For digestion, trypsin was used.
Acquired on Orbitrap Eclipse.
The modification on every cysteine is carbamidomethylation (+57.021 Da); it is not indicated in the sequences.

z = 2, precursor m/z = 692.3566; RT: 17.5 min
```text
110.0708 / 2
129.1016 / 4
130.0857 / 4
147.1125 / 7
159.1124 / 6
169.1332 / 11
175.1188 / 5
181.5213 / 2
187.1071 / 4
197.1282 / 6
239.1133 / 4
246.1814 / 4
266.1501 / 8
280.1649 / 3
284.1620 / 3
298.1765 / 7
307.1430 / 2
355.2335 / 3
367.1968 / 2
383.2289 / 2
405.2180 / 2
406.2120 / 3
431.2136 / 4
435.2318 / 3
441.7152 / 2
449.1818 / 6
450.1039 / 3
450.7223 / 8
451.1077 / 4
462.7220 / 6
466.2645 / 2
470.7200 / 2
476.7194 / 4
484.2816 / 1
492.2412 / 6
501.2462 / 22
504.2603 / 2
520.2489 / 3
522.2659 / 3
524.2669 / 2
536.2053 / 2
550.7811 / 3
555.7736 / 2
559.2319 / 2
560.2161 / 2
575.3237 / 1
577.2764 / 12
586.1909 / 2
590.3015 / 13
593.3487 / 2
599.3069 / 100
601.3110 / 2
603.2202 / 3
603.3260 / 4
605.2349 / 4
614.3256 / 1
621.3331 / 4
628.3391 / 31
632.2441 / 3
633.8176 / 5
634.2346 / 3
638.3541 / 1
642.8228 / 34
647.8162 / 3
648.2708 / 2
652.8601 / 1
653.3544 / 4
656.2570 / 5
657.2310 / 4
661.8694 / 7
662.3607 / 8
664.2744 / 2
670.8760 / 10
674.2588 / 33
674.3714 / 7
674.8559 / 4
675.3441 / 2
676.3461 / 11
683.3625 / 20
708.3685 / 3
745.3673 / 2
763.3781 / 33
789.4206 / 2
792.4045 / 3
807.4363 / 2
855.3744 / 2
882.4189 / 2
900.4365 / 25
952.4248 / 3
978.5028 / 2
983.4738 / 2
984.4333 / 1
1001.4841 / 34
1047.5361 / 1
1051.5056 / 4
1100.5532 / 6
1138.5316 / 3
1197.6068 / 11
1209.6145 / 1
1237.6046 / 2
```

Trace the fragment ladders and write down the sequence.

Neutral mass 1382.699 Da (precursor m/z 692.3566, 2+).

Here is the y series, read from the C-terminus and starting from water plus a proton (19.018):
y1 147.1125: +128.0947 = K
y2 246.1814: +99.0689 = V
y3 406.2120: +160.0306 = C(+57.02)
y5 577.2764: +171.0644 = a gap that may be G + N (this step gives no order)
y6 676.3461: +99.0697 = V
y7 763.3781: +87.0320 = S
y8 900.4365: +137.0584 = H
y9 1001.4841: +101.0476 = T
y10 1100.5532: +99.0691 = V
y11 1197.6068: +97.0536 = P
From the last y ion up to MH+: 186.10 = a gap that may be W, or S + V (this step gives no order)

The b ladder begins at 1.007 (a proton) and is read from the N-terminus:
b2 187.1071: +186.0998 = a gap that may be S + V (this step gives no order)
b3 284.1620: +97.0549 = P
b4 383.2289: +99.0669 = V
b5 484.2816: +101.0527 = T
b6 621.3331: +137.0515 = H
b7 708.3685: +87.0354 = S
b8 807.4363: +99.0678 = V
b10 978.5028: +171.0665 = a gap that may be G + N (this step gives no order)
b11 1138.5316: +160.0288 = C(+57.02)
b12 1237.6046: +99.0730 = V
Beyond the last b ion, up to the whole peptide (MH+, less water): 128.09 = K

Together the steps give [gap 186.0998]PVTHSV[gap 171.0665]CVK, with each open stretch written as its mass.

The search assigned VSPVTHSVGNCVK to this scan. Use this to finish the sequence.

186.0998: VS, 186.100 by calculation
171.0665: GN, 171.064 by calculation
Peptide mass: 1382.698 Da (calculated).

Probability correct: 0.99
Assignments:
| m/z | ion |
|---|---|
| 110.0708 | H immonium |
| 129.1016 | y1-H2O |
| 130.0857 | y1-NH3 |
| 147.1125 | y1 |
| 159.1124 | a2 |
| 169.1332 | internal-PV-CO |
| 187.1071 | b2 |
| 197.1282 | internal-PV |
| 239.1133 | internal-TH |
| 246.1814 | y2 |
| 266.1501 | b3-H2O |
| 280.1649 | internal-PVT-H2O |
| 284.1620 | b3 |
| 298.1765 | internal-PVT |
| 355.2335 | a4 |
| 383.2289 | b4 |
| 406.2120 | y3 |
| 441.7152 | y8-H2O^2 |
| 450.7223 | y8^2 |
| 466.2645 | b5-H2O |
| 484.2816 | b5 |
| 492.2412 | y9-H2O^2 |
| 501.2462 | y9^2 |
| 522.2659 | internal-PVTHS |
| 550.7811 | y10^2 |
| 577.2764 | y5 |
| 590.3015 | y11-H2O^2 |
| 599.3069 | y11^2 |
| 603.3260 | b6-H2O |
| 621.3331 | b6 |
| 633.8176 | y12-H2O^2 |
| 642.8228 | y12^2 |
| 676.3461 | y6 |
| 708.3685 | b7 |
| 745.3673 | y7-H2O |
| 763.3781 | y7 |
| 789.4206 | b8-H2O |
| 807.4363 | b8 |
| 882.4189 | y8-H2O |
| 900.4365 | y8 |
| 978.5028 | b10 |
| 983.4738 | y9-H2O |
| 1001.4841 | y9 |
| 1100.5532 | y10 |
| 1138.5316 | b11 |
| 1197.6068 | y11 |
| 1237.6046 | b12 |